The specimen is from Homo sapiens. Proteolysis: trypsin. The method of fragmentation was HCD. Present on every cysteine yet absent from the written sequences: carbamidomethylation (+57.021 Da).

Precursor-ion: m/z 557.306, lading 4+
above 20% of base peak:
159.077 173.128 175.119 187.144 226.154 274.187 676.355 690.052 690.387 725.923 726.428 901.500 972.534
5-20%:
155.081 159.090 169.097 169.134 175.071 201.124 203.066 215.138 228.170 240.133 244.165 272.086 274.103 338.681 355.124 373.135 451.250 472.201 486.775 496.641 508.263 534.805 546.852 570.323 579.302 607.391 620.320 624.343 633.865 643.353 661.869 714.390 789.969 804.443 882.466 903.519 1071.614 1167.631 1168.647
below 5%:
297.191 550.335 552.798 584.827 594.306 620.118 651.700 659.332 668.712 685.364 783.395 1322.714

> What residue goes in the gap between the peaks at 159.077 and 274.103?
Observed difference: 115.026. Matching residue: aspartate (D). Residue mass: 115.027.

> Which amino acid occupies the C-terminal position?
It is arginine (R).

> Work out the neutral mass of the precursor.
Result 2225.195 Da; calc: (m/z − 1.00728) × 4.

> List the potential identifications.
SADSSTVKKGPPVAPKPAWFR
Confidence: 99%

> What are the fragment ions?
int(GP)	155.081
b2	159.077
imm W	159.090
int(AP)	169.097
int(TV-CO)	173.128
int(SS)	175.071
y1	175.119
int(TV)	201.124
int(DS)	203.066
int(PK)	226.154
int(VK)	228.170
b3	274.103
int(APK)	297.191
y5++	338.681
y7++	451.250
y8++	486.775
y3	508.263
p-H2O++++	552.798
y4	579.302
y10++	584.827
y18+++	651.700
y5-NH3	659.332
y12++	661.869
y5	676.355
y19+++	690.052
y19+++ M+1	690.387
y13++	725.923
y13++ M+1	726.428
y14++	789.969
y6	804.443
y7	901.500
y8	972.534
y9	1071.614
y10	1168.647
y12	1322.714

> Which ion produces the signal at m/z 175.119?
mz=175.119; ion=y1; description=the last residue (R), charge 1+

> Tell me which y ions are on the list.
y1, y3, y4, y5, y6, y7, y8, y9, y10, y12, y13, y14, y18 and y19.